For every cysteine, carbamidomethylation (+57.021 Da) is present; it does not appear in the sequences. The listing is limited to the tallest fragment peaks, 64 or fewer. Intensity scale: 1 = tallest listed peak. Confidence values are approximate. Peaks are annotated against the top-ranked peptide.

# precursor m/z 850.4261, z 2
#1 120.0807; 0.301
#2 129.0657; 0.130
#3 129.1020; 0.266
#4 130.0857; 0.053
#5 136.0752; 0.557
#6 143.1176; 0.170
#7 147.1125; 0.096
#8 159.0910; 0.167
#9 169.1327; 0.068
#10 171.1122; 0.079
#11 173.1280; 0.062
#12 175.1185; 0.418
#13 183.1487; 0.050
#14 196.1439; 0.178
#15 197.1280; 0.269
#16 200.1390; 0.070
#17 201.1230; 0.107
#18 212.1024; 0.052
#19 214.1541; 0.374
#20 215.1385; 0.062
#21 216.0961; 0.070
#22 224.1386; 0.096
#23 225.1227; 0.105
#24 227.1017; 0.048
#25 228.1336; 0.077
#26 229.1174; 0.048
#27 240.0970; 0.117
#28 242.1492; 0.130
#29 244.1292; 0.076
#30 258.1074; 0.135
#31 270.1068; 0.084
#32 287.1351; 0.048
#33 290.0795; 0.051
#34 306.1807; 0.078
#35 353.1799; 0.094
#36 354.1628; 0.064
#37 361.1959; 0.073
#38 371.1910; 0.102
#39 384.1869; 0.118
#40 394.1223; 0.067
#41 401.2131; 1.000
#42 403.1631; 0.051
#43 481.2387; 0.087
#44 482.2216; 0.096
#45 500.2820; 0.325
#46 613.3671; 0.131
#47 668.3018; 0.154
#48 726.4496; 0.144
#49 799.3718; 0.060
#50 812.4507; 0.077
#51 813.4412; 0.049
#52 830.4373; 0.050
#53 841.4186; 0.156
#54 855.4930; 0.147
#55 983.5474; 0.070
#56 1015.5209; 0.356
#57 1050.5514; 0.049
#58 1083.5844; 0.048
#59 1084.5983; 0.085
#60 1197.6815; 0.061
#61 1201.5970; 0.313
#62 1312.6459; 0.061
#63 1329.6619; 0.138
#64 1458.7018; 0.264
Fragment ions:
- y3, 401.2131
- y1, 175.1185
- a2, 214.1541
- y8, 1015.5209
- y4, 500.2820
- y9, 1201.5970
- int(VP), 197.1280
- y11, 1458.7018
- Imm-W, 159.0910
- precursor-H2O^2+, 841.4186
- b5-NH3, 668.3018
- y7, 855.4930
- y6, 726.4496
- y10, 1329.6619
- int(EQ), 258.1074
- y5, 613.3671
- b2, 242.1492
- y3-NH3, 384.1869
- int(EQ-H2O), 240.0970
- b2-NH3, 225.1227
- b3, 371.1910
- b2-H2O, 224.1386
- b4-NH3, 482.2216
- b3-H2O, 353.1799
- b4-H2O, 481.2387
- int(VP-CO), 169.1327
- b3-NH3, 354.1628
- int(CEL), 403.1631
- int(CE), 290.0795
- int(PE), 227.1017
- y2-NH3, 287.1351
ID: QIEQWCELLVPER (0.99)
Mods: only the fixed ones
Chemical formula: C75H118N20O23S
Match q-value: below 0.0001
From protein: Uncharacterized protein (PTTT1_LOCUS54713, A0A8J9XDK2)
Organism: Phaeodactylum tricornutum
Precursor neutral mass: 1698.838 Da
Order not fixed by the main ion series: Q1-I2, P11-E12

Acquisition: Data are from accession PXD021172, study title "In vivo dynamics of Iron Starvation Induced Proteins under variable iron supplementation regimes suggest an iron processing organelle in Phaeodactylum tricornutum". Species of origin: Phaeodactylum tricornutum. The sample: material: cells. Peptides were produced with trypsin as the protease. The measurements were made on Q Exactive Plus.